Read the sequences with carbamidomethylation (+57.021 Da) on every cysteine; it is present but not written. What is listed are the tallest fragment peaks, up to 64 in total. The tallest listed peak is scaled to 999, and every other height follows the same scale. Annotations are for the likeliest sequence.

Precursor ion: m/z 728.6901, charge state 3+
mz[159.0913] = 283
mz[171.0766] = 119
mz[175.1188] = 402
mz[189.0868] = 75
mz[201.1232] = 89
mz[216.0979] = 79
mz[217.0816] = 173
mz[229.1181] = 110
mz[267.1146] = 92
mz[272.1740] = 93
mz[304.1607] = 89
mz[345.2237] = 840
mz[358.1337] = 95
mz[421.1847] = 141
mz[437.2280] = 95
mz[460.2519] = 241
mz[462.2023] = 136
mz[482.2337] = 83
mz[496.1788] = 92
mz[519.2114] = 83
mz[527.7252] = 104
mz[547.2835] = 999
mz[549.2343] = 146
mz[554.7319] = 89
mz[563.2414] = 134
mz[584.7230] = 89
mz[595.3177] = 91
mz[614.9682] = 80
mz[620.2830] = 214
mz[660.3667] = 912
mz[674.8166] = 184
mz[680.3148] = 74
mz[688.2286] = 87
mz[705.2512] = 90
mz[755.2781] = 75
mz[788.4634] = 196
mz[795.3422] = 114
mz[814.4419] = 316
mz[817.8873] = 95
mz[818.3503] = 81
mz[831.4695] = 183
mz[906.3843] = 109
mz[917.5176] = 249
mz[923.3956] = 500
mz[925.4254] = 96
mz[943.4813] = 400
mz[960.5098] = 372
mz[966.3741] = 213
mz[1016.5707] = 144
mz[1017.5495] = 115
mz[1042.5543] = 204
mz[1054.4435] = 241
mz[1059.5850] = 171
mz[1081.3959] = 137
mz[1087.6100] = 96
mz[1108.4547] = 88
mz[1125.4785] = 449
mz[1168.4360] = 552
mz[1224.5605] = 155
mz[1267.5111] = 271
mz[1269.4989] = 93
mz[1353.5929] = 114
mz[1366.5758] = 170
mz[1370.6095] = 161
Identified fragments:
mz,ion
175.1188,y1 +R
345.2237,y3 +GI
460.2519,y4 +D
547.2835,y5 +S
660.3667,y6 +L
831.4695,y7 +K[Carbamyl]
960.5098,y8 +E
1059.5850,y9 +V
437.2280,b3 +WLH
680.3148,b5 +NE
795.3422,b6 +D
923.3956,b7 +Q
462.2023,b7++
1054.4435,b8 +M
527.7252,b8++
1125.4785,b9 +A
563.2414,b9++
1224.5605,b10 +V
1353.5929,b11 +E
814.4419,y7-NH3
943.4813,y8-NH3
1042.5543,y9-NH3
906.3843,b7-NH3
519.2114,b8-NH3++
1108.4547,b9-NH3
554.7319,b9-NH3++
272.1740,a2
201.1232,internal LS
229.1181,internal VE
496.1788,internal HNED
159.0913,Imm-W
First choice: WLHNEDQMAVEK[Carbamyl]LSDGIR
Certainty: 99%
Theoretical neutral mass: 2183.0430 Da
Share of listed intensity explained: 64%
Backbone bonds with an ion: 13 of 17
Taxon: Homo sapiens
Precursor neutral mass: 2183.048 Da
Order taken from the database: W1-H3, N4-E5, G16-I17

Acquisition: The sample was prepared from Homo sapiens. Sample conditions: strain: LoVo. Protease: trypsin. Fragmentation was done with HCD.